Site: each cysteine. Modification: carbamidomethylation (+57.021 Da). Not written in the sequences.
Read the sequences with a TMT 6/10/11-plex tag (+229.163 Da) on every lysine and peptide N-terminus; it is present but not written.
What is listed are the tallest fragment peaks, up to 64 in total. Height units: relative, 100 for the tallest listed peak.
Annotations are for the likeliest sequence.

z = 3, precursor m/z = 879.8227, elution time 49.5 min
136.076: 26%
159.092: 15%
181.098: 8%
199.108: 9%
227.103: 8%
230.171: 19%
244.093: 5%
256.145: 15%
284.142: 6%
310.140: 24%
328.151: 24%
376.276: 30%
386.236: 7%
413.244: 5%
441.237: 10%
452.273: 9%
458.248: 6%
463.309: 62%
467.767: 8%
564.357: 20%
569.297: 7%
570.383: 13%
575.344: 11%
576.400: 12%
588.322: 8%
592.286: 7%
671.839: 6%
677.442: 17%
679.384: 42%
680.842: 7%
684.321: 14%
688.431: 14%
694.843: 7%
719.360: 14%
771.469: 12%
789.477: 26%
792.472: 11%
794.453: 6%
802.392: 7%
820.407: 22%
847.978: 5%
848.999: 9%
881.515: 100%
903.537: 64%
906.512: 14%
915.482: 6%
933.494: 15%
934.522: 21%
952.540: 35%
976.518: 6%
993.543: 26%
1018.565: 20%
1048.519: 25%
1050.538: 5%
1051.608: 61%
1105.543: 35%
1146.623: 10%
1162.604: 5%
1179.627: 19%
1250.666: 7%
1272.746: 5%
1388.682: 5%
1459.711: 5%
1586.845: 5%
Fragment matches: 376.276 (y1 +K); 463.309 (y2 +S); 677.442 (y4 +TI); 903.537 (y6 +PE); 452.273 (y6(2+)); 1018.565 (y7 +D); 1146.623 (y8 +Q); 1586.845 (y12); 575.344 (b3 +TLM); 688.431 (b4 +I); 789.477 (b5 +T); 952.540 (b6 +Y); 1051.608 (b7 +V); 771.469 (b5-H2O); 934.522 (b6-H2O); 181.098 (internal PT-H2O); 199.108 (internal PT); 227.103 (internal PE); 244.093 (internal QD); 310.140 (internal PTE-H2O); 328.151 (internal PTE); 441.237 (internal PTEI); 569.297 (internal PTEIQ); 684.321 (internal PTEIQD); 136.076 (imm Y); 230.171 (cleaved tag)
Best hit: TLMITYVPTEIQDPETISK
Chance of being right: 99%
Chemical formula: C113[13C]8H199N23[15N]2O37S
Calculated monoisotopic mass: 2636.4389 Da
Intensity explained: 51%
Bonds covered: 11 of 18
Neutral mass: 2636.446 Da
Order taken from the database: T1-M3, P8-I11, P14-E15, T16-I17

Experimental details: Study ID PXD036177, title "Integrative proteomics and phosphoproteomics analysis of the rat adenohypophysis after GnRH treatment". Organism: Rattus norvegicus. Sample details: material: adenohypophysis; multiplexed conditions: negative control and GnRH (gonadorelin) treated. The digest was prepared with trypsin. The instrument in this experiment was Q Exactive HF; ions were fragmented by HCD.